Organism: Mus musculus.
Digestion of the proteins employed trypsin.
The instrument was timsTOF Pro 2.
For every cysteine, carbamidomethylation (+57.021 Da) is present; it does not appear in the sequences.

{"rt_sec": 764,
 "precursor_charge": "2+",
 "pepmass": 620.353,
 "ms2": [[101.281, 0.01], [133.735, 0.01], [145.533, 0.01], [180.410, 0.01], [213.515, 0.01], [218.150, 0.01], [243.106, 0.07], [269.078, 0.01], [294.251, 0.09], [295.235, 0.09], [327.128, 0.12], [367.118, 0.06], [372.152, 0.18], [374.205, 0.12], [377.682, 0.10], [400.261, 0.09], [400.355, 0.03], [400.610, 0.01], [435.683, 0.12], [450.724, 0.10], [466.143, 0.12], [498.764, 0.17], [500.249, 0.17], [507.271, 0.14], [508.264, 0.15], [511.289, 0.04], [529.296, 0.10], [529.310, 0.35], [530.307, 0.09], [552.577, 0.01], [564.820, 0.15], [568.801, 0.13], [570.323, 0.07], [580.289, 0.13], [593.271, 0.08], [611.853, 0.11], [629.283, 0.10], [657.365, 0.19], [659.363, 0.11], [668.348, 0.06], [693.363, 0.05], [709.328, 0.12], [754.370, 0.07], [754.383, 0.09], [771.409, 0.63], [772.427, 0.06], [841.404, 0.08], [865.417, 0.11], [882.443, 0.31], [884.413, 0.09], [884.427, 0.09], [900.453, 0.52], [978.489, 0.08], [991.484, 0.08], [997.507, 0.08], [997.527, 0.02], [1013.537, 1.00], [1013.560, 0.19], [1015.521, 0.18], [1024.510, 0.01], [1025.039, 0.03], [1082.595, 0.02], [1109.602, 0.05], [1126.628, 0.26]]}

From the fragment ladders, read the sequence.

The 2+ precursor at m/z 620.353 corresponds to a neutral mass of 1238.691 Da.

Stepping through the y ions from the C-terminus, beginning from water plus a proton (19.018):
y 400.261: +381.243 = a gap (residues unknown)
y 529.310: +129.049 = E
y 657.365: +128.055 = Q
y 771.409: +114.044 = N
y 900.453: +129.044 = E
y 1013.537: +113.084 = L/I
y 1126.628: +113.091 = L/I
How far from the last y ion to MH+? 113.07 = L/I

Combined: LLLENQE(381.243 Da). These steps give only the mass of each gap. L stands for leucine or isoleucine, which have the same mass.

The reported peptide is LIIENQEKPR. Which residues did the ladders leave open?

381.243 = KPR (calculated 381.249)
Its calculated mass is 1238.698 Da, and the precursor gives 1238.691.

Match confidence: high
Interpreted peaks:
internal-NQ: 243.106
internal-ENQ: 372.152
y(3): 400.261
y(7)(2+): 450.724
y(8)-17(2+): 498.764
internal-NQEK: 500.249
y(8)(2+): 507.271
y(4)-18: 511.289
y(4): 529.310
y(5): 657.365
y(6)-17: 754.383
y(6): 771.409
y(7)-18: 882.443
y(7): 900.453
y(8): 1013.537
y(9)-17: 1109.602
y(9): 1126.628